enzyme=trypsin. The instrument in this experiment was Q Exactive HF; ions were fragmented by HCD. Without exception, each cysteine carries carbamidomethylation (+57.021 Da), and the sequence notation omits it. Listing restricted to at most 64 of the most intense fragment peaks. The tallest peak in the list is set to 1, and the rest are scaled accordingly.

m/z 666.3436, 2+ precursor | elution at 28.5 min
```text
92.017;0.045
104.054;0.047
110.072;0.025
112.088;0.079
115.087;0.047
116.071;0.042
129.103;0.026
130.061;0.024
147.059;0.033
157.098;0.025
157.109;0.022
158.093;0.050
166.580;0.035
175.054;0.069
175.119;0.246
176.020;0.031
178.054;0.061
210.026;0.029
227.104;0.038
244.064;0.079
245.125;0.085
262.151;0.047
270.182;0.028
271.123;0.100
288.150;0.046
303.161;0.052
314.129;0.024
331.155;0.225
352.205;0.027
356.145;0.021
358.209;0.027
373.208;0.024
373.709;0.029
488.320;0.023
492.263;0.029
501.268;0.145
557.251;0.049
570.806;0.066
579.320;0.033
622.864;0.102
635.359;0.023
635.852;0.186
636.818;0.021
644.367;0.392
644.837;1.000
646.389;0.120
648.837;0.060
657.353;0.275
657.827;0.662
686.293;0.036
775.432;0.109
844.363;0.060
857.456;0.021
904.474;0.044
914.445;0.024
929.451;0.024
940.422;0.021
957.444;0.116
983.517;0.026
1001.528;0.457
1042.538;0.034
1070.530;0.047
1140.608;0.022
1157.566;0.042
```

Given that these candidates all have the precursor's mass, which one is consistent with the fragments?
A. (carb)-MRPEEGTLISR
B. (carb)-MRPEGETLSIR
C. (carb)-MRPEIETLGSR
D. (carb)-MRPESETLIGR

Candidate A. Match counts for b and y ions: 17 for A, 13 for B, 12 for C and 10 for D.

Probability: 90%
Fragment ions:
- y1 +R, 175.119
- y2 +S, 262.151
- y4 +LI, 488.320
- y6 +GT, 646.389
- y7 +E, 775.432
- y8 +E, 904.474
- y9 +P, 1001.528
- y9(2+), 501.268
- y10(2+) +R, 579.320
- b1 +(carb)-M, 175.054
- b2 +R, 331.155
- b4 +PE, 557.251
- b5 +E, 686.293
- b7 +GT, 844.363
- b8 +L, 957.444
- b9 +I, 1070.530
- b10 +S, 1157.566
- y1-H2O, 157.109
- y1-NH3, 158.093
- y2-NH3, 245.125
- y3-NH3, 358.209
- y9-H2O, 983.517
- y9-H2O(2+), 492.263
- y10-NH3, 1140.608
- y10-NH3(2+), 570.806
- b2-NH3, 314.129
- b8-NH3, 940.422
- a1, 147.059
- a2, 303.161
- a8, 929.451
- a9, 1042.538
- p-NH3(2+), 657.827
- internal PE, 227.104
- internal PEE, 356.145
- M immonium, 104.054
- R-NH3 immonium, 112.088